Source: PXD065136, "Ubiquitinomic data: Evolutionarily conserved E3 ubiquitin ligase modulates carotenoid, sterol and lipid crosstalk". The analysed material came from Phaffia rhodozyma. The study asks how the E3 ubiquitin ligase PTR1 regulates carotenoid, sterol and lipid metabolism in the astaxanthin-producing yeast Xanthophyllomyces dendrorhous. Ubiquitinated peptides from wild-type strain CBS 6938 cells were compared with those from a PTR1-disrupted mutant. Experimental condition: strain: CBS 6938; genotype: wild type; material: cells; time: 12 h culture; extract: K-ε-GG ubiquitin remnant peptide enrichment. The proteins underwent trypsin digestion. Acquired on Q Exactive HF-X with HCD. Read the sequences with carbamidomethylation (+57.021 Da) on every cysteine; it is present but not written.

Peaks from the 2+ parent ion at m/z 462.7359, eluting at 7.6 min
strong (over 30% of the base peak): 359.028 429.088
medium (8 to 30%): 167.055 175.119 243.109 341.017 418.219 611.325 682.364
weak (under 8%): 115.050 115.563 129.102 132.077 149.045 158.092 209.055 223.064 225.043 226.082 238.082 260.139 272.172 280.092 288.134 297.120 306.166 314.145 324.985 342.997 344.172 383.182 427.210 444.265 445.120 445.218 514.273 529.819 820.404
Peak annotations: y1 (175.119), y5 (611.325), y6 (682.364), b2 (243.109), b2-NH3 (226.082), b3 (314.145), y2 (272.172), y1-NH3 (158.092), y5++ (306.166), b3-NH3 (297.120), y4 (514.273)
Peptide candidates:
#1 NQAPQNPR (prob. 0.99)
Modified residues: none
Calculated monoisotopic mass: 923.4573 Da
Error: -0.1 ppm
Explained intensity: 28%
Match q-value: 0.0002
Source protein: non-chaperonin molecular chaperone ATPase (A0A0F7SXV6)
Residues: 96-103
Order not fixed by the main ion series: N1-Q2, Q5-N6